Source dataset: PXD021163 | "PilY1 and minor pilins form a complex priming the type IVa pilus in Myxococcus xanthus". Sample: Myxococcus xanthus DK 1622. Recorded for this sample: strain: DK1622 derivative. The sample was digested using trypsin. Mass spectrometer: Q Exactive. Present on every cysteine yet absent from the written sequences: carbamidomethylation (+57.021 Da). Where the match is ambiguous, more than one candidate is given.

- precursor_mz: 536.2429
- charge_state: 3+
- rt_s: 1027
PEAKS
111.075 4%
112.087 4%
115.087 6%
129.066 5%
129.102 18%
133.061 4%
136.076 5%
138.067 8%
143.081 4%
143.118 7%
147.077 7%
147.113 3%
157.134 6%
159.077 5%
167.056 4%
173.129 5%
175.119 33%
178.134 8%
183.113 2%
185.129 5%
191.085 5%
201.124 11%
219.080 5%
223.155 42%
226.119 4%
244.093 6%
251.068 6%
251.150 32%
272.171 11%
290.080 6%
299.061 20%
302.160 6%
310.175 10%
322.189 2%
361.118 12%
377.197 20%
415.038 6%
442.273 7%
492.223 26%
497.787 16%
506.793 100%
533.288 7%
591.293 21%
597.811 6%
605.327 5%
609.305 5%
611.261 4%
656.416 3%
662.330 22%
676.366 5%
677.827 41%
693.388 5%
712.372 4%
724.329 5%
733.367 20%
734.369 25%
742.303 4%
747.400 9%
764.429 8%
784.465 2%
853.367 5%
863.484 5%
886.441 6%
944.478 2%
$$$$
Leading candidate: GNKDESDQAAVDAMR (90%)
Mods: none | Precursor mass error: +1.0 ppm | Matched intensity: 22% | Backbone bonds with an ion: 6 of 14 | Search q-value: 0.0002 | Species: Myxococcus xanthus | Stretches of unproven order: G1-Q8, A13-M14
Annotation: 112.087: immonium R-NH3 | 175.119: y1 | 272.171: a3 | 377.197: y3 | 492.223: y4 | 591.293: y5 | 662.330: y6 | 733.367: y7
Likely also present: HLCEAMVAAGHRPR, charge 3, m/z 535.60; its peaks: 251.150: b2 | 611.261: b5 | 693.388: y6 | 742.303: b6 | 764.429: y7